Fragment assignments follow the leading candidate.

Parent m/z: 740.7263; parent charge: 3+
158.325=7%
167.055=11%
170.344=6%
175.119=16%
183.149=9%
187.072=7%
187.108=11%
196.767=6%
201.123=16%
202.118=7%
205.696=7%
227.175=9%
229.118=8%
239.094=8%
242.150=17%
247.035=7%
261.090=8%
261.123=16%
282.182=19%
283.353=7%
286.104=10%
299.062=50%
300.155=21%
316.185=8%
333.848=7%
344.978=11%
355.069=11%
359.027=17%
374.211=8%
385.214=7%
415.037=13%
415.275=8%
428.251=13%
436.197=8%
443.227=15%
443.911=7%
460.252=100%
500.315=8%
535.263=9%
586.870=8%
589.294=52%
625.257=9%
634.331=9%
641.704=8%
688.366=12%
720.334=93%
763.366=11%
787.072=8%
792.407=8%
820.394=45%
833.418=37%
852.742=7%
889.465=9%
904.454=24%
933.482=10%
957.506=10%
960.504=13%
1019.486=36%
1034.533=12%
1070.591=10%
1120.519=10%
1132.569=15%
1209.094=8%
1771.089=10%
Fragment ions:
m/z 175.119: y1
m/z 187.072: internal-DA
m/z 187.108: b2
m/z 201.123: internal-SI
m/z 227.175: internal-IL
m/z 229.118: internal-LD
m/z 242.150: internal-IQ
m/z 261.090: internal-ME
m/z 261.123: internal-PY
m/z 282.182: b3-H2O
m/z 300.155: internal-LDA
m/z 374.211: internal-PYI
m/z 428.251: b4
m/z 443.227: y4-NH3
m/z 460.252: y4
m/z 589.294: y5
m/z 688.366: b6
m/z 720.334: y6
m/z 833.418: y7
m/z 904.454: y8
m/z 957.506: b9-H2O
m/z 1019.486: y9
m/z 1070.591: b10-H2O
m/z 1132.569: y10
Candidate peptides:
1. VSIQPYISSILDALMEPTSR (firm, 99%)
Theoretical neutral mass: 2219.1508 Da
Intensity explained: 57%
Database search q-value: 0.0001
From protein: Niban apoptosis regulator 2b (niban2b, A0A8C4DLF9)
Measured neutral mass: 2219.157 Da
Order taken from the database: V1-S2, I3-Q4, P5-Y6, I7-I10, P17-S19

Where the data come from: Sample source (organism): Dicentrarchus labrax. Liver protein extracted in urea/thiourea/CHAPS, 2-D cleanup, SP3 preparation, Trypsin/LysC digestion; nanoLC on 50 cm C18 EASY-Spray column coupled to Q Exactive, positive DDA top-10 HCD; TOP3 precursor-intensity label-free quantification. Experimental condition: material: liver; time: 85 days of feeding. Cleaved with trypsin. Run on Q Exactive.